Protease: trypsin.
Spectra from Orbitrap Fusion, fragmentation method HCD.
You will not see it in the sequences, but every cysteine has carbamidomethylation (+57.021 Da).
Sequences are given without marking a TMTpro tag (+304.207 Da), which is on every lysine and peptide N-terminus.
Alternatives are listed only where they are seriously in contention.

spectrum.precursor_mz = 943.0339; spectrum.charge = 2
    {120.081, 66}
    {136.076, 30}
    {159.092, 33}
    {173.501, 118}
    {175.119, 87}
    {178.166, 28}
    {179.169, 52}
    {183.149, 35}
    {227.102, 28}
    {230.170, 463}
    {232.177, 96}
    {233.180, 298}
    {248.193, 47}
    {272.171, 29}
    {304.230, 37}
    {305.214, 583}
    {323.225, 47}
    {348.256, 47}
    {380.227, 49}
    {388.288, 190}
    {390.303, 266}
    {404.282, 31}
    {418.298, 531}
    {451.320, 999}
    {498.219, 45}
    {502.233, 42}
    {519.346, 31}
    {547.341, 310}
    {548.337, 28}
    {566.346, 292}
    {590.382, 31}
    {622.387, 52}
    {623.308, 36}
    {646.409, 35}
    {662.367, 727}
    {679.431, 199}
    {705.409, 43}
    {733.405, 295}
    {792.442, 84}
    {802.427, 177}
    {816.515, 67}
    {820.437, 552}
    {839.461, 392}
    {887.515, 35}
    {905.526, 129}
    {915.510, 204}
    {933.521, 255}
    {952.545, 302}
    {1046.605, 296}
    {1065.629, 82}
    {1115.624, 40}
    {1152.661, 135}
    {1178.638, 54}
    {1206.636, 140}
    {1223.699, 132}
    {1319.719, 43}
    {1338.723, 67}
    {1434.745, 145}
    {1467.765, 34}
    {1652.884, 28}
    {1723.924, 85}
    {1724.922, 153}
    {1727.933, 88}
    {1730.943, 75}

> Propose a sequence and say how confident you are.
LEDASILCLDK
Estimated confidence: 0.99

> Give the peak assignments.
451.320 is y1 | 566.346 is y2 | 679.431 is y3 | 839.461 is y4 | 952.545 is y5 | 1065.629 is y6 | 1152.661 is y7 | 1223.699 is y8 | 1338.723 is y9 | 1467.765 is y10 | 418.298 is b1 | 547.341 is b2 | 662.367 is b3 | 733.405 is b4 | 820.437 is b5 | 933.521 is b6 | 1046.605 is b7 | 1206.636 is b8 | 1319.719 is b9 | 1434.745 is b10 | 548.337 is y2-18 | 802.427 is b5-18 | 915.510 is b6-18 | 390.303 is a1 | 519.346 is a2 | 705.409 is a4 | 792.442 is a5 | 905.526 is a6 | 1178.638 is a8 | 502.233 is internal LCLD | 305.214 is tag ion

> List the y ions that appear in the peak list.
y1, y2, y3, y4, y5, y6, y7, y8, y9 and y10.

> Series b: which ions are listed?
b1, b2, b3, b4, b5, b6, b7, b8, b9 and b10.

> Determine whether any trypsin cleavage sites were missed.
Count: 0.